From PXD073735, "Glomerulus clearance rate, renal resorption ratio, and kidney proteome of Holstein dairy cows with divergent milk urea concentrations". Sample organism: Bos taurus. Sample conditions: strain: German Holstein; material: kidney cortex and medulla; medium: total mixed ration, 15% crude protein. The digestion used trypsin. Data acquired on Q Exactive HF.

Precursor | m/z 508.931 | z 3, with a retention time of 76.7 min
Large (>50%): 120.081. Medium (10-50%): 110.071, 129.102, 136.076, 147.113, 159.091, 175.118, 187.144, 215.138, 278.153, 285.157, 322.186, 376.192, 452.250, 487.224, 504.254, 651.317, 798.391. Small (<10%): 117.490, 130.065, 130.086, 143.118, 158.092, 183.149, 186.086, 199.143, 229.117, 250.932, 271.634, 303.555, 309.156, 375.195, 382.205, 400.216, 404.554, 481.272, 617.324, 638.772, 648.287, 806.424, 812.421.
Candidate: TINAVVEFFQSNR
Estimated confidence: 99%
Calculated monoisotopic mass: 1523.7732 Da; Matched intensity: 59%; Bond coverage: 7 of 12; From protein: Vacuolar protein sorting 13 homolog C (VPS13C, E1BPX1); Organism: Bos taurus; Precursor neutral mass: 1523.771 Da
Peak assignments: immonium F (120.081), y1-NH3 (158.092), y1 (175.118), internal-NA (186.086), a2 (187.144), internal-VV (199.143), b2 (215.138), internal-VE (229.117), internal-NAV (285.157), y3 (376.192), b4-H2O (382.205), b4 (400.216), b5-H2O (481.272), y4-NH3 (487.224), y4 (504.254), y5 (651.317), y6 (798.391)